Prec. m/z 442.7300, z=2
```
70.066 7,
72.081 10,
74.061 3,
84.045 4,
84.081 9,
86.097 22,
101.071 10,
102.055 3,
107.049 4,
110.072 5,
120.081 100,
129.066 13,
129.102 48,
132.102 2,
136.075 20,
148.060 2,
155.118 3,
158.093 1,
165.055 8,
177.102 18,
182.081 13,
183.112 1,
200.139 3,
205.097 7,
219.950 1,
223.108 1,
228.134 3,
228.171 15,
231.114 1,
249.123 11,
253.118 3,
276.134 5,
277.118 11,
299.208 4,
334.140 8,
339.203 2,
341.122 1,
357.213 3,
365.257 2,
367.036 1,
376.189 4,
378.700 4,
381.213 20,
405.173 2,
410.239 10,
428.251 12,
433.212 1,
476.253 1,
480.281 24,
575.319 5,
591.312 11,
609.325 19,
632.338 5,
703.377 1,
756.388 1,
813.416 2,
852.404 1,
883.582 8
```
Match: AGFEVKAY, 99%
Modified residues: none; Formula: C42H61N9O12; Explained intensity: 73%; Protein: F-box only protein 11 (FBXO11, Q86XK2); Position in protein: 480-487; Measured neutral mass: 883.445 Da
Fragment annotation:
```
70.066 7 none,
72.081 10 imm(V),
74.061 3 none,
84.045 4 imm(E-H2O),
84.081 9 imm(K-NH3),
86.097 22 none,
101.071 10 a2,
102.055 3 imm(E),
107.049 4 none,
110.072 5 none,
120.081 100 imm(F),
129.066 13 b2,
129.102 48 none,
132.102 2 none,
136.075 20 imm(Y),
148.060 2 none,
155.118 3 none,
158.093 1 none,
165.055 8 none,
177.102 18 int. GF-CO,
182.081 13 y1,
183.112 1 none,
200.139 3 int. KA,
205.097 7 int. GF,
219.950 1 none,
223.108 1 none,
228.134 3 none,
228.171 15 int. VK,
231.114 1 none,
249.123 11 int. FE-CO,
253.118 3 y2,
276.134 5 b3,
277.118 11 int. FE,
299.208 4 int. VKA,
334.140 8 int. GFE,
339.203 2 int. EVK-H2O,
341.122 1 none,
357.213 3 int. EVK,
365.257 2 none,
367.036 1 none,
376.189 4 int. FEV,
378.700 4 y6 2+,
381.213 20 y3,
405.173 2 b4,
410.239 10 none,
428.251 12 int. EVKA,
433.212 1 none,
476.253 1 none,
480.281 24 y4,
575.319 5 none,
591.312 11 y5-H2O,
609.325 19 y5,
632.338 5 b6,
703.377 1 b7,
756.388 1 y6,
813.416 2 y7,
852.404 1 none,
883.582 8 none
```

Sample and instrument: The specimen is from Homo sapiens. Conditions of this sample: extract: MHC class I immunoprecipitated peptides. No protease was added before measurement. MS used: orbitrap.